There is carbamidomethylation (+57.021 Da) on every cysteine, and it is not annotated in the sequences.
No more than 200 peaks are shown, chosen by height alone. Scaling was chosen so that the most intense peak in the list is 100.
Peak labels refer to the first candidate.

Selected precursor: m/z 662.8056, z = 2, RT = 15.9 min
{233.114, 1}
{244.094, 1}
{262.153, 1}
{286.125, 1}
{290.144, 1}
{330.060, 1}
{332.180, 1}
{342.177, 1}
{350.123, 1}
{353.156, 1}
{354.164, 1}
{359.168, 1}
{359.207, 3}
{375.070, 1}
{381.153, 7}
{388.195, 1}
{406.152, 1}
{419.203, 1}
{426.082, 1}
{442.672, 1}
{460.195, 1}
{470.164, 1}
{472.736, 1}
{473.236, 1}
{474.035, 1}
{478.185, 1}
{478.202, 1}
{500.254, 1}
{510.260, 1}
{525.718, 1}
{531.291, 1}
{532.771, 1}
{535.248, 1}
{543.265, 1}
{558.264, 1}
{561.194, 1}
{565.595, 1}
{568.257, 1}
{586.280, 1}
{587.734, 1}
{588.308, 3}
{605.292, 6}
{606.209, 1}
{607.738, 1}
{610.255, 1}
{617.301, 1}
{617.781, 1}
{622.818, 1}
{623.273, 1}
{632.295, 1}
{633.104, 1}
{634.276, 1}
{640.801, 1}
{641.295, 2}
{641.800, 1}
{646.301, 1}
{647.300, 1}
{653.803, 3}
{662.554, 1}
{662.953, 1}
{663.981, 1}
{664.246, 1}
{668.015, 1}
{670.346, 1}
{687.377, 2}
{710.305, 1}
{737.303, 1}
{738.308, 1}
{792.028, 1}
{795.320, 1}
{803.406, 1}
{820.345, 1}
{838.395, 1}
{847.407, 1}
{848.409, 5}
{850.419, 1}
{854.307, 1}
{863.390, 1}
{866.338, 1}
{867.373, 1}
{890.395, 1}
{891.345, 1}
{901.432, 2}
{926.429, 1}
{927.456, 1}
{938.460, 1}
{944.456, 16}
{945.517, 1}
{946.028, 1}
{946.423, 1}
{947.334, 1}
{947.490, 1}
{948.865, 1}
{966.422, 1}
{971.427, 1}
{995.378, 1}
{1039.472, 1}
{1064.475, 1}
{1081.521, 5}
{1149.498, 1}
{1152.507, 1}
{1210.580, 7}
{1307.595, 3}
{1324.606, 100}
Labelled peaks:
| m/z | ion |
|---|---|
| 262.15 | y2 |
| 359.21 | y3 |
| 531.29 | y5 |
| 588.31 | y6 |
| 687.38 | y7 |
| 847.41 | y8 |
| 944.46 | y9 |
| 472.74 | y9²⁺ |
| 1081.52 | y10 |
| 605.29 | y12²⁺ |
| 244.09 | b3 |
| 381.15 | b4 |
| 478.20 | b5 |
| 737.30 | b7 |
| 342.18 | y3-NH3 |
| 670.35 | y7-NH3 |
| 460.20 | b5-H2O |
| 353.16 | a4 |
| 653.80 | precursor-H2O²⁺ |
| 1324.61 | precursor |
| 473.24 | y9²⁺ iso1 |
Possible peptides:
  DGAHPCVGATPSR [confident]
Mods: only the fixed ones; Chemical formula: C53H85N19O19S; Mass error: -1.8 ppm; Backbone bonds with an ion: 9 of 12; Precursor neutral mass: 1323.597 Da; Residues the ladder does not order: G2-A3, A9-T10, S12-R13

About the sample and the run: The sample under study is from Caulobacter vibrioides NA1000. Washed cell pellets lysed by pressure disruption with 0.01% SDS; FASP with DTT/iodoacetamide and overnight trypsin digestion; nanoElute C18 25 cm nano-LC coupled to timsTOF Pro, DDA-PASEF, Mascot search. Experimental condition: strain: NA1000; material: whole cells. The enzyme used for digestion was trypsin. Analysis was carried out on timsTOF Pro.